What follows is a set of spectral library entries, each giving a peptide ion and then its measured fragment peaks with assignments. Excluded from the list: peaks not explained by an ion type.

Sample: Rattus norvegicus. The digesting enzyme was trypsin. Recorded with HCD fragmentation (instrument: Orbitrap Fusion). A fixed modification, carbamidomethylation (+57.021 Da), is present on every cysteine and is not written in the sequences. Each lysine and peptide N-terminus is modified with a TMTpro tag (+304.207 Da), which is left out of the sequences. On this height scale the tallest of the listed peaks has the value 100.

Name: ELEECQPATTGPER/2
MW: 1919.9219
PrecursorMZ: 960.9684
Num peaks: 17
175.1191 67 y1
305.2143 35 whole tag
384.1882 22 y3-NH3
406.2626 26 a1
434.2573 100 b1
441.2100 27 y4-NH3
458.2366 21 y4
547.3413 36 b2
676.3842 25 b3
805.4272 27 b4
828.4222 53 y8
939.4584 15 y9-NH3
952.4645 27 precursor-NH3^2
1093.5160 22 b6
1094.5187 23 b6 M+1
1116.5120 18 y10
1245.5538 16 y11
Chance of being right: 99%

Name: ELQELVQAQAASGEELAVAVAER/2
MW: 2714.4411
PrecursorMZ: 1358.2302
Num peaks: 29
175.1191 38 y1
305.2144 22 whole tag
371.1924 11 internal-LQE
375.1988 20 y3
406.2624 15 a1
434.2570 100 b1
474.2675 16 y4
519.3462 16 a2
545.3040 23 y5
547.3411 57 b2
644.3727 18 y6
675.3993 51 b3
715.4086 11 y7
776.4468 14 a4
804.4425 99 b4
828.4942 15 y8
889.5321 10 a5
917.5259 85 b5
957.5354 11 y9
1016.5939 46 b6
1143.6023 15 y11
1144.6537 22 b7
1215.6884 14 b8
1230.6307 16 y12
1301.6675 17 y13
1372.7051 16 y14
1373.7090 18 y14 M+1
1571.8044 14 y16
1572.8048 20 y16 M+1
Chance of being right: 99%

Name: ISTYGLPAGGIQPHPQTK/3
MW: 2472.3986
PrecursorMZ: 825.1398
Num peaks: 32
136.0757 6 imm. Y
207.1239 20 internal-PH-CO
226.1185 15 internal-QP
235.1189 35 internal-PH
283.1400 19 internal-PAGG
305.2143 18 whole tag
389.2430 11 y4^2
390.3035 15 a1
396.2241 11 internal-GIQP
418.2984 32 b1
448.7671 4 y5-H2O^2
451.3197 23 y1
457.7722 6 y5^2
505.3303 12 b2
506.2986 6 y6^2
524.2827 11 internal-PAGGIQ
552.3672 22 y2
561.8174 5 y7-NH3^2
588.3674 4 b3-H2O
606.3777 13 b3
680.4257 9 y3
767.9357 9 y12^2
769.4411 9 b4
777.4783 100 y4
911.5516 13 a6
939.5464 61 b6
1011.5896 15 y6
1221.6794 8 b10
1334.7631 5 b11
1462.8219 5 b12
1534.8632 6 y12
1535.8652 7 y12 M+1
Chance of being right: 99%